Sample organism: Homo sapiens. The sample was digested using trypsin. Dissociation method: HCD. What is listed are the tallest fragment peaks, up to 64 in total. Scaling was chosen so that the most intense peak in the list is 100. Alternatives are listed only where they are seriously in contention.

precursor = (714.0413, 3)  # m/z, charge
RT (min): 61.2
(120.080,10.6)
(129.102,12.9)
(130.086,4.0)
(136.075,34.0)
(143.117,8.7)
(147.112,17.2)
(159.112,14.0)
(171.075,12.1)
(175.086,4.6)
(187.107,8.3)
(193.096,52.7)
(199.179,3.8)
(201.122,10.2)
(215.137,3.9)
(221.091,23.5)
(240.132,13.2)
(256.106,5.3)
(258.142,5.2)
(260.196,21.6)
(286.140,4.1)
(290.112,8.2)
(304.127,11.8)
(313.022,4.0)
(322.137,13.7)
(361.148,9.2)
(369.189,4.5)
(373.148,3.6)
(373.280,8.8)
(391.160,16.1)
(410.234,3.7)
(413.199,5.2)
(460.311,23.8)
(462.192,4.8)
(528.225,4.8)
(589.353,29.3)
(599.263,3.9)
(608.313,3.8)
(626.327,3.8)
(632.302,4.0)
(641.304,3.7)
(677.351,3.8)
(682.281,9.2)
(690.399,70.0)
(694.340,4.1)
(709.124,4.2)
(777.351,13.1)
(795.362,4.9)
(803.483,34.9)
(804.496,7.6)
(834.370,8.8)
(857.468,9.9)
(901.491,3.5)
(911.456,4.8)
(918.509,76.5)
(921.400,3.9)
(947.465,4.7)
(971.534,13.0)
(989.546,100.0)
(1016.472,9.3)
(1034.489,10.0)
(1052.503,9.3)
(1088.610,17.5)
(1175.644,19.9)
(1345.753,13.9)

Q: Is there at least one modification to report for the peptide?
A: No, none.

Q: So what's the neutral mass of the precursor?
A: Computed: 2139.102 Da. Method: (m/z − 1.00728) × 3.

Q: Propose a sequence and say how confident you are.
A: GYTSWGISLSVADLTESILK (prob. 99%)

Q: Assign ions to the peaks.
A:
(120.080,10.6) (?)
(129.102,12.9) (y1-H2O+)
(130.086,4.0) (y1-NH3+)
(136.075,34.0) (imm. Y)
(143.117,8.7) (?)
(147.112,17.2) (y1+)
(159.112,14.0) (SV-CO internal)
(171.075,12.1) (?)
(175.086,4.6) (?)
(187.107,8.3) (SV internal)
(193.096,52.7) (a2+)
(199.179,3.8) (?)
(201.122,10.2) (IS internal)
(215.137,3.9) (LT internal)
(221.091,23.5) (b2+)
(240.132,13.2) (GIS-H2O internal)
(256.106,5.3) (?)
(258.142,5.2) (GIS internal)
(260.196,21.6) (y2+)
(286.140,4.1) (VAD internal)
(290.112,8.2) (?)
(304.127,11.8) (b3-H2O+)
(313.022,4.0) (?)
(322.137,13.7) (b3+)
(361.148,9.2) (?)
(369.189,4.5) (?)
(373.148,3.6) (?)
(373.280,8.8) (y3+)
(391.160,16.1) (b4-H2O+)
(410.234,3.7) (?)
(413.199,5.2) (?)
(460.311,23.8) (y4+)
(462.192,4.8) (?)
(528.225,4.8) (?)
(589.353,29.3) (y5+)
(599.263,3.9) (?)
(608.313,3.8) (?)
(626.327,3.8) (?)
(632.302,4.0) (?)
(641.304,3.7) (?)
(677.351,3.8) (?)
(682.281,9.2) (?)
(690.399,70.0) (y6+)
(694.340,4.1) (?)
(709.124,4.2) (?)
(777.351,13.1) (?)
(795.362,4.9) (?)
(803.483,34.9) (y7+)
(804.496,7.6) (?)
(834.370,8.8) (b8-H2O+)
(857.468,9.9) (y16-H2O++)
(901.491,3.5) (y8-NH3+)
(911.456,4.8) (?)
(918.509,76.5) (y8+)
(921.400,3.9) (?)
(947.465,4.7) (b9-H2O+)
(971.534,13.0) (y9-H2O+)
(989.546,100.0) (y9+)
(1016.472,9.3) (?)
(1034.489,10.0) (b10-H2O+)
(1052.503,9.3) (b10+)
(1088.610,17.5) (y10+)
(1175.644,19.9) (y11+)
(1345.753,13.9) (?)

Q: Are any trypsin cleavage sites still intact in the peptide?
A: None were missed.

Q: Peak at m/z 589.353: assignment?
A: That peak, m/z 589.353, is y5+: the last 5 residues (ESILK), charge 1+.